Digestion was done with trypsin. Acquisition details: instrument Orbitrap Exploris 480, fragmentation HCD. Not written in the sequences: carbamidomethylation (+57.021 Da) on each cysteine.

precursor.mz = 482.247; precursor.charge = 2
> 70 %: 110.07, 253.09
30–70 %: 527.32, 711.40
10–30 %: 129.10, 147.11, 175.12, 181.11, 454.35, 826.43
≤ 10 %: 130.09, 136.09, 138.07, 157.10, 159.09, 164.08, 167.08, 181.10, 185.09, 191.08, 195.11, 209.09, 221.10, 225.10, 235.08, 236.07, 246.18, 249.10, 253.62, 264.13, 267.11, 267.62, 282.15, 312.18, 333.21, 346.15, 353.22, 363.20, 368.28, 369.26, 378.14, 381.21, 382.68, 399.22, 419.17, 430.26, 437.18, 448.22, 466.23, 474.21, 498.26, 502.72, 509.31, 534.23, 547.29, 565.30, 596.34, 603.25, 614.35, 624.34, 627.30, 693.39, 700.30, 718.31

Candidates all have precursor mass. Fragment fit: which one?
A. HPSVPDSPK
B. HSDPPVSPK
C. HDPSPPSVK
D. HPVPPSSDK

Option C: HDPSPPSVK.

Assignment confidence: 99%
Matched peaks:
m/z 110.07: immonium H
m/z 129.10: y1-H2O
m/z 130.09: y1-NH3
m/z 147.11: y1
m/z 157.10: int(PS-CO)
m/z 167.08: int(PS-H2O)
m/z 185.09: int(PS)
m/z 195.11: int(PP)
m/z 225.10: a2
m/z 235.08: b2-H2O
m/z 246.18: y2
m/z 253.09: b2
m/z 264.13: int(PSP-H2O)
m/z 267.62: b5²⁺
m/z 282.15: int(PSP)
m/z 333.21: y3
m/z 381.21: int(PPSV)
m/z 419.17: b4-H2O
m/z 430.26: y4
m/z 437.18: b4
m/z 466.23: int(PSPPS)
m/z 509.31: y5-H2O
m/z 527.32: y5
m/z 534.23: b5
m/z 565.30: int(PSPPSV)
m/z 596.34: y6-H2O
m/z 614.35: y6
m/z 693.39: y7-H2O
m/z 700.30: b7-H2O
m/z 711.40: y7
m/z 718.31: b7
m/z 826.43: y8